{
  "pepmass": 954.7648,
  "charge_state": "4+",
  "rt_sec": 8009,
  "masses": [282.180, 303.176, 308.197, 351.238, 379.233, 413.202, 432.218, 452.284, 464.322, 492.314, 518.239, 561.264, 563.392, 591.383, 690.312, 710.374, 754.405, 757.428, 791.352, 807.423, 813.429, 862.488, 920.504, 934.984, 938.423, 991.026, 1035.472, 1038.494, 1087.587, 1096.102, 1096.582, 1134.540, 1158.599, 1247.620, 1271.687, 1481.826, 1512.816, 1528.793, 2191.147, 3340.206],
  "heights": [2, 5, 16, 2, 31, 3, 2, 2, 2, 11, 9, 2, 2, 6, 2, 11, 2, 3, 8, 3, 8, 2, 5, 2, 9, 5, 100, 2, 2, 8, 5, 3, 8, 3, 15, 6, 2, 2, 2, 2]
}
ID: IPSDLLDKEFLPILQEEPLPPLALVPFTEEEQR
Conf.: confident
PTMs: none
Bond coverage: 17 of 32
From protein: GRB10-interacting GYF protein 2 (GIGYF2, Q6Y7W6)
Protein positions: 58-90
Identified fragments:
282.180,internal PLA
303.176,y2
308.197,internal PLP
379.233,internal PPLA
413.202,b4
432.218,y3
452.284,internal PILQ
492.314,internal PPLAL
518.239,y8++
561.264,y4
591.383,internal PPLALV
690.312,y5
710.374,internal PILQEE
754.405,b7
791.352,y6
813.429,y14++
938.423,y7
991.026,b17++
1035.472,y8
1087.587,b19-NH3++
1096.102,b19++
1134.540,y9
1158.599,b10
1247.620,y10
1271.687,b11
1481.826,b13
1528.793,y13

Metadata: Biological source: Homo sapiens. Conditions of this sample: material: cultured cells; fraction: HILIC fraction 10. Proteins were cut into peptides with trypsin. Fragmentation method: HCD.